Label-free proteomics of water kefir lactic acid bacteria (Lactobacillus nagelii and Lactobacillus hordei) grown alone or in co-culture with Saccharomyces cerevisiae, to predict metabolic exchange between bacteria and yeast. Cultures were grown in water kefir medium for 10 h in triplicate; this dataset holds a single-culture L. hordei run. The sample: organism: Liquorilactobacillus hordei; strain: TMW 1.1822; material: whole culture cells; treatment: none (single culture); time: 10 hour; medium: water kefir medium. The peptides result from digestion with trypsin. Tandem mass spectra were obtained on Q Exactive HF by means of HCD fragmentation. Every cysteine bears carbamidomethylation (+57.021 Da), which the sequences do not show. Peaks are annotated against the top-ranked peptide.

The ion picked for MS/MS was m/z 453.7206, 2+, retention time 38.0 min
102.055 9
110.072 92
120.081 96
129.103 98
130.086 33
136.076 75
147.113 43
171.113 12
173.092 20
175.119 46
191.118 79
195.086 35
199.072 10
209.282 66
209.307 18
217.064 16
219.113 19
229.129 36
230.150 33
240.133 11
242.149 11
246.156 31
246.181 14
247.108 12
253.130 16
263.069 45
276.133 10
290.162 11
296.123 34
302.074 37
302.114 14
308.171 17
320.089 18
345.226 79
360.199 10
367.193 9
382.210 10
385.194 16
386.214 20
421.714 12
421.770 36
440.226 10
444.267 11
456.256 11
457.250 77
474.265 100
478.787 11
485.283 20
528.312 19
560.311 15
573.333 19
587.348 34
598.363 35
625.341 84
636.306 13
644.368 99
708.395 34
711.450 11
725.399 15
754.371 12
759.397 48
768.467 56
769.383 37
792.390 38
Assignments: 102.055 [Imm-E], 175.119 [y1], 199.072 [b2-CH4SO], 229.129 [y2-NH3], 246.156 [y2], 263.069 [b2], 320.089 [b3], 345.226 [y3], 456.256 [y4-H2O], 474.265 [y4], 587.348 [y5], 644.368 [y6], 759.397 [y7]
Peptide matches:
- M(ox)DGLEVAR (0.99)
Modified residues: oxidation on M1; Molecular formula: C36H63N11O14S; Matched intensity: 27%; Bonds covered: 7 of 7; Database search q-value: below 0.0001; Residues whose order the peaks leave open: none